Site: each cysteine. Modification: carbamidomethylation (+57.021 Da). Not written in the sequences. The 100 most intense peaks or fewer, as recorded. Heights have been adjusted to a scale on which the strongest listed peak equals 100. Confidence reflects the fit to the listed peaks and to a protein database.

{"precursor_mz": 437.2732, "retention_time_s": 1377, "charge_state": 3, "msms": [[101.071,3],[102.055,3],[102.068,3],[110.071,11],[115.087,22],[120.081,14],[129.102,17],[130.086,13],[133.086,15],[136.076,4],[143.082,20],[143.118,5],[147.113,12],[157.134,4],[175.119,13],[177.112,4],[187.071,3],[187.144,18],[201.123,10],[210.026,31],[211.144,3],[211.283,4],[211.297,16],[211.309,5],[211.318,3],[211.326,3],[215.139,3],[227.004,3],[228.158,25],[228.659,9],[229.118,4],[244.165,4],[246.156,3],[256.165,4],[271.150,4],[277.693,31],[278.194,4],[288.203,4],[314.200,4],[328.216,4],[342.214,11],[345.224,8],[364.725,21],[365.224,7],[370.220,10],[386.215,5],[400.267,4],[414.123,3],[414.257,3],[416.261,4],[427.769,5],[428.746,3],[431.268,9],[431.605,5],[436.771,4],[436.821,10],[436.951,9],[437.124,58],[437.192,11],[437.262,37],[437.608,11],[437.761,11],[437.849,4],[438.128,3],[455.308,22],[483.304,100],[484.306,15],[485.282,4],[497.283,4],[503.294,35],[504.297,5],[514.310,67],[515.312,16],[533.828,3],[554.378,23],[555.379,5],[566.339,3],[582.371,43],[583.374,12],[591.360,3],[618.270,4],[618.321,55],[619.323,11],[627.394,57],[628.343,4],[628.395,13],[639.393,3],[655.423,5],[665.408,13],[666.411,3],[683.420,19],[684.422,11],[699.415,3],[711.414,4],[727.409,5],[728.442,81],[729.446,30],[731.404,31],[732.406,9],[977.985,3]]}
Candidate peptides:
  GRVGLVTLNRPK (confidence 99%)
Chemical formula: C57H104N20O15
Error: -0.9 ppm
Matched intensity: 52%
Bonds covered: 8 of 11
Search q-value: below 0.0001
Source protein: enoyl-CoA hydratase (H16_A3307, Q0K6J5)
Order not shown by the fragments: G1-G4
Explained peaks:
129.102  y1-H2O
130.086  y1-NH3
147.113  y1
187.144  int(TL-CO)
201.123  int(VT)
215.139  int(TL)
244.165  y2
271.150  int(NR)
314.200  y5^2
342.214  b7^2
364.725  y6^2
365.224  y6^2 M+1
370.220  b4
400.267  y3
414.257  y7^2
431.268  prec-H2O^3
431.605  prec-H2O^3 M+1
455.308  a5
483.304  b5
484.306  b5 M+1
485.282  int(TLNR)
497.283  y4-NH3
514.310  y4
515.312  y4 M+1
533.828  b10^2
554.378  a6
555.379  a6 M+1
582.371  b6
583.374  b6 M+1
627.394  y5
628.395  y5 M+1
655.423  a7
665.408  b7-H2O
666.411  b7-H2O M+1
683.420  b7
684.422  b7 M+1
711.414  y6-NH3
728.442  y6
729.446  y6 M+1

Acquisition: This one is from Cupriavidus necator H16. Digested with trypsin. The fragmentation method was HCD, and the measurements were made on Q Exactive HF.